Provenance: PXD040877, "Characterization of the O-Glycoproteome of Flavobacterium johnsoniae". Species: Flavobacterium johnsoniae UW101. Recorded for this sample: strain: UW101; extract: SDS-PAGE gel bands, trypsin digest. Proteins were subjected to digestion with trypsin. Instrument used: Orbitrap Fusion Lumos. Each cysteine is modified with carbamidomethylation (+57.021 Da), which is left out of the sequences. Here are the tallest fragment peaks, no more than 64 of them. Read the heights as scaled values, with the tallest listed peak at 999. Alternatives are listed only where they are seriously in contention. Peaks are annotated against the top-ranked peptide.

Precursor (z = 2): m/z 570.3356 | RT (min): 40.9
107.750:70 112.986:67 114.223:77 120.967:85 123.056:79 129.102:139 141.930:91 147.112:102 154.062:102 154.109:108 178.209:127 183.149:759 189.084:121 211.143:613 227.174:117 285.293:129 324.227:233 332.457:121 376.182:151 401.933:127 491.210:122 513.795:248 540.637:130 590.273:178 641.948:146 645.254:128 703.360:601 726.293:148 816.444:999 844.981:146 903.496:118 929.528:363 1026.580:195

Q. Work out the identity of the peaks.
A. 147.11 [y1], 376.18 [y3], 491.21 [y4], 590.27 [y5], 703.36 [y6], 816.44 [y7], 929.53 [y8], 1026.58 [y9], 513.80 [y9++], 211.14 [b2], 324.23 [b3], 129.10 [y1-H2O], 183.15 [a2], 227.17 [int. IL]

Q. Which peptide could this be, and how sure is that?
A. IPILLVDNDK
Assignment confidence: 0.99

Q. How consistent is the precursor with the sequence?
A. The error is -2.7 ppm, given a calculated m/z of 570.3372.